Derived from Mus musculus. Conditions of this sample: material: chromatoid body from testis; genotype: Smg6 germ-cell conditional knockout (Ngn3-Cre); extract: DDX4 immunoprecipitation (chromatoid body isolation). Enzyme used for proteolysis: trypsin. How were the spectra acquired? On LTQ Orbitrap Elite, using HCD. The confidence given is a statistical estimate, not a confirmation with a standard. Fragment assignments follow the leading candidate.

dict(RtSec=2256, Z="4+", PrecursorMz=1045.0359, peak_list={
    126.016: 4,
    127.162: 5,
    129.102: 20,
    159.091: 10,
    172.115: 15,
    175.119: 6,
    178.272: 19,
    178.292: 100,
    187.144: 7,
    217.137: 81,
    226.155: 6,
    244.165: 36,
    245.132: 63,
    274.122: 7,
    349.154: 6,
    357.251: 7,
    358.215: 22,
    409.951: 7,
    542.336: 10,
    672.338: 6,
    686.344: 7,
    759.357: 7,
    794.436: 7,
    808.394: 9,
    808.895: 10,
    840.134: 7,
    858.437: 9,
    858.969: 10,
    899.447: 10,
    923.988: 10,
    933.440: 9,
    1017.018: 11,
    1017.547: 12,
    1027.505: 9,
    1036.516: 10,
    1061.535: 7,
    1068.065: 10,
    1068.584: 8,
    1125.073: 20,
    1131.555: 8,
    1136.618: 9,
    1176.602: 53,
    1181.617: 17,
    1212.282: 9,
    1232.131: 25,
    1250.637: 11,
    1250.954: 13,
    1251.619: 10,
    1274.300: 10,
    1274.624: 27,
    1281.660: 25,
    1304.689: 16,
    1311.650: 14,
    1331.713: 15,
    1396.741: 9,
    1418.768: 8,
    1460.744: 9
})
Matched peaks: y2 (244.165), y3 (357.251), y5 (542.336), y10 (1176.602), y11 (1304.689), y14 2+ (794.436), y16 2+ (923.988), y19 2+ (1125.073), y20 2+ (1181.617), y21 2+ (1232.131), y22 2+ (1281.660), y34 3+ (1311.650), b2 (245.132), b3 (358.215), b6 (672.338), b14 2+ (808.394), b33 3+ (1274.300), y1-H2O (129.102), y2-H2O (226.155), y9-H2O (1061.535), b16-H2O 2+ (899.447), a2 (217.137), int C[+57.0215]L (274.122), Imm-W (159.091), b14 2+ isotope (808.895), b33 3+ isotope (1274.624)
Sequence: MLLADQGQSWKEEVVTIDTWMQGLLKPTC[+57.0215]LYGQLPK, probability 0.90
PTMs: carbamidomethylation on C29
Elemental formula: C188H298N46O55S3
Calculated mass: 4176.1098 Da
Mass error: +1.1 ppm
Cleavages seen: 14 of 35
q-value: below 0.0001
Precursor neutral mass: 4176.114 Da